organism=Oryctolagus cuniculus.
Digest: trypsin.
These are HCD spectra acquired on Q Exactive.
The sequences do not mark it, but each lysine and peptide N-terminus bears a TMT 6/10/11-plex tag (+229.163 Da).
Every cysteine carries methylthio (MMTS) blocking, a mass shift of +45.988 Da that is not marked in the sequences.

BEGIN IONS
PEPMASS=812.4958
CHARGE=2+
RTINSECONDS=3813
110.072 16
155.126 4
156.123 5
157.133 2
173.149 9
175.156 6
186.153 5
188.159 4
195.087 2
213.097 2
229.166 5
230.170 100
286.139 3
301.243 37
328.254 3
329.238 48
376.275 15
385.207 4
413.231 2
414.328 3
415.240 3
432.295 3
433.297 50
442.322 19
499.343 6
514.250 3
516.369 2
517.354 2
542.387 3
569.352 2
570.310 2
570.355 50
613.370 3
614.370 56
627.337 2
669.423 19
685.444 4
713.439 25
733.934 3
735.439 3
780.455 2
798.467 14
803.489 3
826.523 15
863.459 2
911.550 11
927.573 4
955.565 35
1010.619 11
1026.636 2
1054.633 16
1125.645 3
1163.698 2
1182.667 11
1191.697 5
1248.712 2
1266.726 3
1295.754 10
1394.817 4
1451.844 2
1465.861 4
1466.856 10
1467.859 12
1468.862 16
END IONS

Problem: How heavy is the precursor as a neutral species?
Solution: It comes to 1622.977 Da, via (m/z − 1.00728) × 2.

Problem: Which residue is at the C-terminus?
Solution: K (lysine).

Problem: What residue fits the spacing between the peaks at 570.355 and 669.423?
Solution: Peak-to-peak difference 99.068; matches valine (V), residue mass 99.068.

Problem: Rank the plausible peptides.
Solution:
  VLGDVIEVHGK, confident

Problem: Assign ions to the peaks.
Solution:
110.072 → immonium H
195.087 → internal HG
230.170 → tag ion
286.139 → internal LGD
301.243 → a1
329.238 → b1
376.275 → y1
385.207 → internal LGDV
414.328 → a2
433.297 → y2
442.322 → b2
499.343 → b3
570.355 → y3
614.370 → b4
669.423 → y4
685.444 → a5
713.439 → b5
780.455 → y5-H2O
798.467 → y5
803.489 → prec-H2O^2+
826.523 → b6
911.550 → y6
927.573 → a7
955.565 → b7
1010.619 → y7
1026.636 → a8
1054.633 → b8
1125.645 → y8
1163.698 → a9
1182.667 → y9
1191.697 → b9
1248.712 → b10
1295.754 → y10

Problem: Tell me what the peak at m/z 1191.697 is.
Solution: m/z 1191.697 is b9: the first 9 residues (VLGDVIEVH), charge 1+.

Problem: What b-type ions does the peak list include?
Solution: b1, b2, b3, b4, b5, b6, b7, b8, b9 and b10.